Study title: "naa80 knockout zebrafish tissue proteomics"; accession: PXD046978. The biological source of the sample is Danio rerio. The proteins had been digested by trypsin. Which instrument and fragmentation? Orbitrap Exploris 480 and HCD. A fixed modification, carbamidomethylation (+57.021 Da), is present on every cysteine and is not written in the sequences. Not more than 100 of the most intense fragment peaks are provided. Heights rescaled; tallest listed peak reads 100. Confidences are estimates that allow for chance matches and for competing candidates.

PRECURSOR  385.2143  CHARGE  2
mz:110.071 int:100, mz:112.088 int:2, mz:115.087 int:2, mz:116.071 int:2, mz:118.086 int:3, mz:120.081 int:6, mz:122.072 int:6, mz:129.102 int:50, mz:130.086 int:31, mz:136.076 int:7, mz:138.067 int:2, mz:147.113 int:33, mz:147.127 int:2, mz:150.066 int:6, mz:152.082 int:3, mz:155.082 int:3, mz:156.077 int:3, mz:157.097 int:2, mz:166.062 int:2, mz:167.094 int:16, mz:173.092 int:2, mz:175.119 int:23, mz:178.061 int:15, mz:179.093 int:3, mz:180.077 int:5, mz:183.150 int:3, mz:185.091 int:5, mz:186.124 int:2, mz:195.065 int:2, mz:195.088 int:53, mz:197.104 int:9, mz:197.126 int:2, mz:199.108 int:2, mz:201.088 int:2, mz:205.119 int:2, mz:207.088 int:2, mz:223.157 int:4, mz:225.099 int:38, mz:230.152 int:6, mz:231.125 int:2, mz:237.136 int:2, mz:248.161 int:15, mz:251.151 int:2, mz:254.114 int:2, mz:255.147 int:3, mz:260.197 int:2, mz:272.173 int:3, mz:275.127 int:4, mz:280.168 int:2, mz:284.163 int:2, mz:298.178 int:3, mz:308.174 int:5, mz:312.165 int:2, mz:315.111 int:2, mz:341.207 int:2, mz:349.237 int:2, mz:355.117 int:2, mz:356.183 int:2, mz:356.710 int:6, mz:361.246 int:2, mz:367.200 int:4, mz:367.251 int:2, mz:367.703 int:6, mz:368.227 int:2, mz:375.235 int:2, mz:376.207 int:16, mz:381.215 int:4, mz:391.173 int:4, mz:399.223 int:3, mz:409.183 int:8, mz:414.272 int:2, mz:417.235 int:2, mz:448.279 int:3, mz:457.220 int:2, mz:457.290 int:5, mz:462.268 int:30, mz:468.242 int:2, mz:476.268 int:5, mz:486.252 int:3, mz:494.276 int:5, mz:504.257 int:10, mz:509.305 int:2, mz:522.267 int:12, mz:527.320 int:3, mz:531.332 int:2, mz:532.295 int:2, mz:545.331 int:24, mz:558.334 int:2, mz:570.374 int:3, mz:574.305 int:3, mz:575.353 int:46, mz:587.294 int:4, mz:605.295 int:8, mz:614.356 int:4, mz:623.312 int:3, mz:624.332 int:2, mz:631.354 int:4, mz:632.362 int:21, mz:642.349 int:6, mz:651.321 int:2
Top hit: HSPSLTK [confident, 99%]
Modifications: none
Elemental formula: C33H56N10O11
Calculated mass: 768.4130 Da
Bonds covered: 6 of 6
Precursor neutral mass: 768.414 Da
Order not shown by the fragments: none
Interpreted peaks: imm H (110.071); y1-H2O (129.102); b2 (225.099); y1 (147.113); y1-NH3 (130.086); y5 (545.331); y6 (632.362); precursor-H2O++ (376.207); y2 (248.161); b5 (522.267); b5-H2O (504.257); a2 (197.104); b4 (409.183); y2-H2O (230.152); int(SP) (185.091); y6-NH3++ (308.174); a5 (494.276); b4-H2O (391.173); y6-H2O (614.356); y4 (448.279); b6 (623.312); int(PSL) (298.178); y5-H2O (527.320); int(PSLT) (399.223); b2-H2O (207.088); int(SP-CO) (157.097); int(PSL-H2O) (280.168); y3 (361.246); b6++ (312.165)